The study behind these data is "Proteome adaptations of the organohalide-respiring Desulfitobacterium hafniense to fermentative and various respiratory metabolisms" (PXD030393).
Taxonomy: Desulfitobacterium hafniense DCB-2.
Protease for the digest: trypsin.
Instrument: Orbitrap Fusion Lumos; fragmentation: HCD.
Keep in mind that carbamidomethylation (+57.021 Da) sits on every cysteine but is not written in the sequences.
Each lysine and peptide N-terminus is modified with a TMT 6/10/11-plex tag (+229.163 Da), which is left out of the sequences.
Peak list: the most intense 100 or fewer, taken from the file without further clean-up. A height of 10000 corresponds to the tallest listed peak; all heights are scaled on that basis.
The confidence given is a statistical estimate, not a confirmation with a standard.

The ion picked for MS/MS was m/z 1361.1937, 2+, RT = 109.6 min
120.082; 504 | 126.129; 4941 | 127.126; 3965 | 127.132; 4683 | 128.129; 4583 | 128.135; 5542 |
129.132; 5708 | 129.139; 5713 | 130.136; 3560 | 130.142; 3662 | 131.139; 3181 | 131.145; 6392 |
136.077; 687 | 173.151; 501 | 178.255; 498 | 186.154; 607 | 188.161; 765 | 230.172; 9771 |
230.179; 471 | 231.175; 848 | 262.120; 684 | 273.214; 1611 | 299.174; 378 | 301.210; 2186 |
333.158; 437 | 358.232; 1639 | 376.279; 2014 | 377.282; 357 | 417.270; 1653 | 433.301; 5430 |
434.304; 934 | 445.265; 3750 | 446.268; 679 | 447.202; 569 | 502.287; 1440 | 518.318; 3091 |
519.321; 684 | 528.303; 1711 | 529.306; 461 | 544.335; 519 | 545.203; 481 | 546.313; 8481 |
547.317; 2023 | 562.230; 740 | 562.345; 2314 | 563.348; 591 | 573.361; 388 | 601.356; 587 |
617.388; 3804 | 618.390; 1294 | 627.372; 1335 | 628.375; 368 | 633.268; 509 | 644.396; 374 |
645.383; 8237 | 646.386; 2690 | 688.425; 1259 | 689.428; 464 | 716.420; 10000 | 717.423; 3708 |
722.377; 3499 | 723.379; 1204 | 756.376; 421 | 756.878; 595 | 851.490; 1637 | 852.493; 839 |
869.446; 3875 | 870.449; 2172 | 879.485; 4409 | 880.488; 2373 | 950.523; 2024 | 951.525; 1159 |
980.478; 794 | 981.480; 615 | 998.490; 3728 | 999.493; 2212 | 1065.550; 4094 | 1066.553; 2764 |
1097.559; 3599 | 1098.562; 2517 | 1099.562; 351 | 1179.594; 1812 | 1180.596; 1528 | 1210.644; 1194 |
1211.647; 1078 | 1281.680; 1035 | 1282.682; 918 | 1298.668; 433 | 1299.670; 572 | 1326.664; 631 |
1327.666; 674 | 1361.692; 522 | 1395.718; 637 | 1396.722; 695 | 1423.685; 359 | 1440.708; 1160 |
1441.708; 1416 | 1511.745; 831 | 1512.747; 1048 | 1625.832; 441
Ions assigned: {"376.28": "y1 +K", "433.30": "y2 +G", "562.35": "y3 +E", "722.38": "y4 +C", "869.45": "y5 +F", "998.49": "y6 +E", "1097.56": "y7 +V", "1210.64": "y8 +I", "1281.68": "y9 +A", "1395.72": "y10 +N", "301.21": "b1 +A", "358.23": "b2 +G", "445.27": "b3 +S", "546.31": "b4 +T", "645.38": "b5 +V", "716.42": "b6 +A", "879.49": "b7 +Y", "950.52": "b8 +A", "1065.55": "b9 +D", "1179.59": "b10 +N", "1326.66": "b11 +F", "1440.71": "b12 +N", "1511.75": "b13 +A", "544.34": "y3-H2O", "980.48": "y6-H2O", "528.30": "b4-H2O", "627.37": "b5-H2O", "1423.69": "b12-NH3", "273.21": "a1", "417.27": "a3", "518.32": "a4", "617.39": "a5", "688.43": "a6", "851.49": "a7", "1298.67": "a11", "262.12": "internal NF", "299.17": "internal NAI", "333.16": "internal FNA", "447.20": "internal NFNA", "120.08": "imm F", "136.08": "imm Y", "230.17": "intact tag", "126.13": "reporter ion", "127.13": "reporter ion", "127.13": "reporter ion", "128.13": "reporter ion", "128.14": "reporter ion", "129.13": "reporter ion", "129.14": "reporter ion", "130.14": "reporter ion", "130.14": "reporter ion", "131.14": "reporter ion", "131.15": "reporter ion", "231.18": "intact tag isotope", "377.28": "y1 isotope", "434.30": "y2 isotope", "446.27": "b3 isotope", "519.32": "a4 isotope", "529.31": "b4-H2O isotope", "547.32": "b4 isotope", "563.35": "y3 isotope", "618.39": "a5 isotope", "628.38": "b5-H2O isotope", "646.39": "b5 isotope", "689.43": "a6 isotope", "717.42": "b6 isotope", "723.38": "y4 isotope", "852.49": "a7 isotope", "870.45": "y5 isotope", "880.49": "b7 isotope", "951.53": "b8 isotope", "981.48": "y6-H2O isotope", "999.49": "y6 isotope", "1066.55": "b9 isotope", "1098.56": "y7 isotope", "1099.56": "y7 2nd isotope", "1180.60": "b10 isotope", "1211.65": "y8 isotope", "1282.68": "y9 isotope", "1299.67": "a11 isotope", "1327.67": "b11 isotope", "1396.72": "y10 isotope", "1441.71": "b12 isotope", "1512.75": "b13 isotope"}
Candidate: AGSTVAYADNFNAIVEFCEGK
Estimated confidence: confident
Modifications: only the fixed ones | Molecular formula: C115[13C]8H187N27[15N]2O38S | Theoretical neutral mass: 2720.3522 Da | Explained intensity: 96% | Protein's organism: Desulfitobacterium hafniense | Order not shown by the fragments: none